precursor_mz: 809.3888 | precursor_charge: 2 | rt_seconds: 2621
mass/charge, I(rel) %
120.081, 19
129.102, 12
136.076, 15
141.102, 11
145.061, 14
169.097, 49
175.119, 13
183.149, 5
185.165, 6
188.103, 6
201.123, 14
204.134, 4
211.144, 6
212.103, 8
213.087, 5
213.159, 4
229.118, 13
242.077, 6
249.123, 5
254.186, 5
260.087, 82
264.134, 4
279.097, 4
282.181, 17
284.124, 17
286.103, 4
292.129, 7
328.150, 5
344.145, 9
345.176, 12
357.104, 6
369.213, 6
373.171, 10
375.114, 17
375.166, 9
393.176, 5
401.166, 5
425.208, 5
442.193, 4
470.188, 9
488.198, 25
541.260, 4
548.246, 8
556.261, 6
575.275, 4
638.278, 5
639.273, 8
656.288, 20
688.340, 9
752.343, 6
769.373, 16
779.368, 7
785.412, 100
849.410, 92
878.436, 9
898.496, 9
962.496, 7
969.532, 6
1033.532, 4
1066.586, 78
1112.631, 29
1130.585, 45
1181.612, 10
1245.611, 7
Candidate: SGDLDPAIPIWM(ox)MR
P(correct): 55%
Close rivals: SGDLDPAIPIWMM(ox)R (45%)
Observed mass: 1616.763 Da
Interpreted peaks for the leading candidate:
mz,ion
175.119,y(1)
639.273,y(4)
849.410,y(6)
962.496,y(7)
1033.532,y(8)
1130.585,y(9)
1245.611,y(10)
145.061,b(2)
260.087,b(3)
373.171,b(4)
488.198,b(5)
656.288,b(7)
769.373,b(8)
575.275,y(4)-64
785.412,y(6)-64
898.496,y(7)-64
969.532,y(8)-64
1066.586,y(9)-64
1181.612,y(10)-64
242.077,b(3)-18
470.188,b(5)-18
638.278,b(7)-18
345.176,a(4)
282.181,internal-PAI
284.124,internal-DPA
344.145,internal-DLD
401.166,internal-GDLD

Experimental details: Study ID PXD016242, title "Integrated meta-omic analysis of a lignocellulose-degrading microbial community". Cleaved with trypsin. The mass spectrometer used was Q Exactive, with HCD as the fragmentation method.